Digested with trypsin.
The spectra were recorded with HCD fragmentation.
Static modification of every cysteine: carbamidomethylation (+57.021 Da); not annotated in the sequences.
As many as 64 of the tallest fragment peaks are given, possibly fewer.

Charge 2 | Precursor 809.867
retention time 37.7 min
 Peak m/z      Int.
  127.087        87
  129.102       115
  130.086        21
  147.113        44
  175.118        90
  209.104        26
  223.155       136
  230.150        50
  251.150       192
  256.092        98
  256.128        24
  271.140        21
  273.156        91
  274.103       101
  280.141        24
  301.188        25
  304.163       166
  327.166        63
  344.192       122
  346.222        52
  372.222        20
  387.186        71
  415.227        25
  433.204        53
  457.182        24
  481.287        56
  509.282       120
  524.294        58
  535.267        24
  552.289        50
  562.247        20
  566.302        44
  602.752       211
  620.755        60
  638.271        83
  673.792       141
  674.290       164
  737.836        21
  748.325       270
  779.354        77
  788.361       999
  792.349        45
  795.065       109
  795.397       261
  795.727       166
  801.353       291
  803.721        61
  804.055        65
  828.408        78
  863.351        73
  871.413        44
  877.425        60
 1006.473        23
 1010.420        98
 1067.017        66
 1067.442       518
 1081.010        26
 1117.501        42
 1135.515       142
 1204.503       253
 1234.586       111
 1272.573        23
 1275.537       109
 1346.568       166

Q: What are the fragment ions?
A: 175.118 (y1 +R), 304.163 (y2 +E), 433.204 (y3 +E), 562.247 (y4 +E), 748.325 (y5 +W), 863.351 (y6 +D), 1010.420 (y7 +F), 1067.442 (y8 +G), 1204.503 (y9 +H), 602.752 (y9^2), 1275.537 (y10 +A), 638.271 (y10^2), 1346.568 (y11 +A), 673.792 (y11^2), 737.836 (y12^2 +K), 273.156 (b2 +[+43.0058]-TK), 344.192 (b3 +A), 415.227 (b4 +A), 552.289 (b5 +H), 871.413 (b8 +GFD), 256.128 (b2-17), 327.166 (b3-17), 535.267 (b5-17), 524.294 (a5), 801.353 (p-17^2), 209.104 (internal AH), 280.141 (internal AAH), 457.182 (internal HGFD), 674.290 (y11^2+i)

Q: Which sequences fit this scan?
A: [+43.0058]-TKAAHGFDWEEER
Reliability: very strong, 99%
Alternative assignments: none found

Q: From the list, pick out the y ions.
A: y1, y2, y3, y4, y5, y6, y7, y8, y9, y10, y11 and y12.

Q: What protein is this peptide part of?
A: Condensin complex subunit 1 (NCAPD2, Q15021), residues 154 to 166.

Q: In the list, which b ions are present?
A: b2, b3, b4, b5 and b8.